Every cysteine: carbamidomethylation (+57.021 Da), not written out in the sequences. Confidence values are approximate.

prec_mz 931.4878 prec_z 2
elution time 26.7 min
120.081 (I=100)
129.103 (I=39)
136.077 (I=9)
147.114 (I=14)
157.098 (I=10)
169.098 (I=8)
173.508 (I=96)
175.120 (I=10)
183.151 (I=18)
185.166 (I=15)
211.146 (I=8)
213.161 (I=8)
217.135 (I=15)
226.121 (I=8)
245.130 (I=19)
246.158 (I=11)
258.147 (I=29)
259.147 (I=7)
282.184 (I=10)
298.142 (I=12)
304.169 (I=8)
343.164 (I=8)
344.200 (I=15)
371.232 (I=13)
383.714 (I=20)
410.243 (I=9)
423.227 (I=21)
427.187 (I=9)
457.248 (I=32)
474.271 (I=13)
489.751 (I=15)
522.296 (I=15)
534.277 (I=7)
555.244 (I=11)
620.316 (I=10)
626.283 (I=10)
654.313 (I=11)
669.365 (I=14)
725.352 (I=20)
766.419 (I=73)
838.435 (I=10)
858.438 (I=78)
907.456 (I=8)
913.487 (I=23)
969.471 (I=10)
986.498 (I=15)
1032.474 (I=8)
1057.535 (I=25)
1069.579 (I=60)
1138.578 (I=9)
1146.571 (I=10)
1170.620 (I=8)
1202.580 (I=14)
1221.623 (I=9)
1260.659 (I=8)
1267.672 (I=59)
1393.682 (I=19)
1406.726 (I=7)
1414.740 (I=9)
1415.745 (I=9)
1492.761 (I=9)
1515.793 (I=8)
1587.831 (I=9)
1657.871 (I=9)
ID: GDAVLFLGSLYHAASANR (probable, 90%)
Modifications: none; Chemical formula: C83H128N24O25; Monoisotopic mass: 1860.9482 Da; Mass error: +6.9 ppm; Matched intensity: 13%; Backbone bonds with an ion: 5 of 17; Precursor neutral mass: 1860.961 Da; Order not fixed by the main ion series: G1-V4, F6-L7, G8-A14, S15-N17
Ions assigned:
120.081 (I=100) "imm. F"
129.103 (I=39) "unknown"
136.077 (I=9) "imm. Y"
147.114 (I=14) "unknown"
157.098 (I=10) "unknown"
169.098 (I=8) "unknown"
173.508 (I=96) "unknown"
175.120 (I=10) "y(1)"
183.151 (I=18) "unknown"
185.166 (I=15) "unknown"
211.146 (I=8) "unknown"
213.161 (I=8) "unknown"
217.135 (I=15) "unknown"
226.121 (I=8) "unknown"
245.130 (I=19) "unknown"
246.158 (I=11) "unknown"
258.147 (I=29) "unknown"
259.147 (I=7) "unknown"
282.184 (I=10) "unknown"
298.142 (I=12) "unknown"
304.169 (I=8) "unknown"
343.164 (I=8) "b(4)"
344.200 (I=15) "unknown"
371.232 (I=13) "unknown"
383.714 (I=20) "unknown"
410.243 (I=9) "unknown"
423.227 (I=21) "unknown"
427.187 (I=9) "unknown"
457.248 (I=32) "unknown"
474.271 (I=13) "unknown"
489.751 (I=15) "unknown"
522.296 (I=15) "unknown"
534.277 (I=7) "unknown"
555.244 (I=11) "unknown"
620.316 (I=10) "unknown"
626.283 (I=10) "unknown"
654.313 (I=11) "unknown"
669.365 (I=14) "unknown"
725.352 (I=20) "unknown"
766.419 (I=73) "unknown"
838.435 (I=10) "unknown"
858.438 (I=78) "unknown"
907.456 (I=8) "unknown"
913.487 (I=23) "unknown"
969.471 (I=10) "unknown"
986.498 (I=15) "unknown"
1032.474 (I=8) "unknown"
1057.535 (I=25) "unknown"
1069.579 (I=60) "unknown"
1138.578 (I=9) "unknown"
1146.571 (I=10) "y(11)"
1170.620 (I=8) "unknown"
1202.580 (I=14) "unknown"
1221.623 (I=9) "unknown"
1260.659 (I=8) "unknown"
1267.672 (I=59) "unknown"
1393.682 (I=19) "unknown"
1406.726 (I=7) "y(13)"
1414.740 (I=9) "unknown"
1415.745 (I=9) "b(14)"
1492.761 (I=9) "unknown"
1515.793 (I=8) "unknown"
1587.831 (I=9) "unknown"
1657.871 (I=9) "unknown"

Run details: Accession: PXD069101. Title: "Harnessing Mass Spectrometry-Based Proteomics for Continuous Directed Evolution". The sample was prepared from Saccharomyces cerevisiae. The sample: method: nano C18 LC, Orbitrap Fusion DDA, label-free. The enzyme used for digestion was trypsin. Fragmentation technique: HCD.